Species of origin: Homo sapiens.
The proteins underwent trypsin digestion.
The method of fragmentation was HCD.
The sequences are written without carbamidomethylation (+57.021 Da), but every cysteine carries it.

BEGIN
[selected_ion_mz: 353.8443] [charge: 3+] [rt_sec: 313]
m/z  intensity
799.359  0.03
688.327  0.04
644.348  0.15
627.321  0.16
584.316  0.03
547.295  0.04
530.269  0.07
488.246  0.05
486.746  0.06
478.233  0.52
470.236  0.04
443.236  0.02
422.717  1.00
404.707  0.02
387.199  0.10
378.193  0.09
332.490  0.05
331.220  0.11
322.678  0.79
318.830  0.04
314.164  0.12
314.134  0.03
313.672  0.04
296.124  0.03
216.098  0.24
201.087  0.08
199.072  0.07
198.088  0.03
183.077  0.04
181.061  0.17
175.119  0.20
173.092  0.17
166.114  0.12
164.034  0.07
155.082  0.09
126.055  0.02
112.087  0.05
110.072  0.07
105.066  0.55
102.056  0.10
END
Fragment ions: y1 (175.119) | y2 (331.220) | y2++ (166.114) | y4 (547.295) | y5 (644.348) | y5++ (322.678) | y6++ (387.199) | y7++ (422.717) | y8++ (486.746) | b2 (216.098) | y3-NH3 (443.236) | y4-NH3 (530.269) | y5-NH3 (627.321) | y5-H2O++ (313.672) | y5-NH3++ (314.164) | y6-H2O++ (378.193) | y8-NH3++ (478.233) | b2-H2O (198.088) | b2-NH3 (199.072) | int(AE-CO) (173.092) | int(AE-H2O) (183.077) | int(AE) (201.087) | int(EPS-H2O) (296.124) | int(EPS) (314.134) | int(PSER) (470.236) | imm(E) (102.056) | imm(R-NH3) (112.087)
Ranked matches:
- SQAEPSERR	secure
Modified residues: none
Formula: C41H70N16O17
Calculated monoisotopic mass: 1058.5105 Da
Backbone bonds with an ion: 7 of 8
Protein: U4/U6.U5 tri-snRNP-associated protein 1 (SART1, O43290)
Species: Homo sapiens